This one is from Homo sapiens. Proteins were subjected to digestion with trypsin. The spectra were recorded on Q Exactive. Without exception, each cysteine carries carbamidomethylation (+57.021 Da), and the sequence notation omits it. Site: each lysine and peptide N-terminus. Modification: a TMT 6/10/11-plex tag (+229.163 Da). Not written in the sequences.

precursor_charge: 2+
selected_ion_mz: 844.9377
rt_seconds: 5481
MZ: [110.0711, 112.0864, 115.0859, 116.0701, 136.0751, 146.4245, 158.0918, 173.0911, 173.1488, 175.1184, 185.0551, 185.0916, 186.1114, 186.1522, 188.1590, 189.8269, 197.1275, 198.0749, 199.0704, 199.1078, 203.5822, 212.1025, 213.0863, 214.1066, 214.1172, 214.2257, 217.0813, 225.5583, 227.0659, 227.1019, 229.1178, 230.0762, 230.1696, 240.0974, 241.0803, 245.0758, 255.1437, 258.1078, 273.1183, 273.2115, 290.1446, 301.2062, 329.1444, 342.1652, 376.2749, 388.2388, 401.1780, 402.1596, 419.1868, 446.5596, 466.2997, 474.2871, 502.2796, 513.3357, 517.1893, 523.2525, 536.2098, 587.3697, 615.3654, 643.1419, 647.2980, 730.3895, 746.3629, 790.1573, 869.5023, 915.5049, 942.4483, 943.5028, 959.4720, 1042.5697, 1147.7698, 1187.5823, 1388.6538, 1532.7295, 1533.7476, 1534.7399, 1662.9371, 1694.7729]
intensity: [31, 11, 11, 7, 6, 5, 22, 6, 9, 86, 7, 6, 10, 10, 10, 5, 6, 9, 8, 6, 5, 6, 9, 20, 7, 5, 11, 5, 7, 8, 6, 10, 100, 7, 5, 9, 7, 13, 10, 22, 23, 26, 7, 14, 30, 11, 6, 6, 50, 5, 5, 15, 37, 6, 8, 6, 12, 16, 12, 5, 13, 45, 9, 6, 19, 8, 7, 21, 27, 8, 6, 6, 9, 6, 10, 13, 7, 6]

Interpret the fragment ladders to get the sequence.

Precursor record: m/z 844.9377 | charge 2+ | neutral mass 1687.861 Da.

Beginning at water plus a proton (19.018), read the y ions from the C-terminus:
y1 175.1184: +156.1006 = R
y2 290.1446: +115.0262 = D
y3 419.1868: +129.0422 = E
y5 647.2980: +228.1112 = a gap consistent with D + L/I, or E + V, or M + P
y6 746.3629: +99.0649 = V
y8 959.4720: +213.1091 = a gap consistent with G + R, or N + V
y10 1187.5823: +228.1103 = a gap consistent with D + L/I, or E + V, or M + P
y12 1388.6538: +201.0715 = a gap consistent with N + S
Gap between the last y ion and the whole peptide (MH+): 300.21 = A with the terminal +229.16

Stepping through the b ions from the N-terminus, beginning from a proton (1.007):
b1 301.2062: +300.1989 = A with the terminal +229.16
b2 388.2388: +87.0326 = S
b3 502.2796: +114.0408 = N
b4 615.3654: +113.0858 = L/I
b5 730.3895: +115.0241 = D
b7 943.5028: +213.1133 = a gap consistent with G + R, or N + V
b8 1042.5697: +99.0669 = V

Result: ASNLD{213.1133}V{228.1112}EDR, incomplete where a mass is shown. Leu and Ile weigh the same, so both are written L.

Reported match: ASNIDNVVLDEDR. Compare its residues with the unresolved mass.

NV weighs 213.111, for the gap of 213.1133.
LD weighs 228.111, for the gap of 228.1112.
The peptide's calculated mass is 1687.858 Da.

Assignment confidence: 0.99
Assignments: 230.1696 is whole tag, 175.1184 is y1, 419.1868 is y3, 730.3895 is b5, 502.2796 is b3, 959.4720 is y8, 301.2062 is b1, 290.1446 is y2, 273.2115 is a1, 158.0918 is y1-NH3, 943.5028 is b7, 587.3697 is a4, 474.2871 is a3, 647.2980 is y5, 615.3654 is b4, 112.0864 is R-NH3 immonium, 217.0813 is internal-DE-CO, 388.2388 is b2, 230.0762 is internal-DN, 273.1183 is y2-NH3, 746.3629 is y6, 1388.6538 is y12, 245.0758 is internal-DE, 1042.5697 is b8, 915.5049 is a7, 517.1893 is y4-NH3, 214.1172 is internal-NV, 942.4483 is y8-NH3, 329.1444 is internal-DNV, 227.0659 is internal-DE-H2O, 401.1780 is y3-H2O, 229.1178 is internal-ID, 1187.5823 is y10, 402.1596 is y3-NH3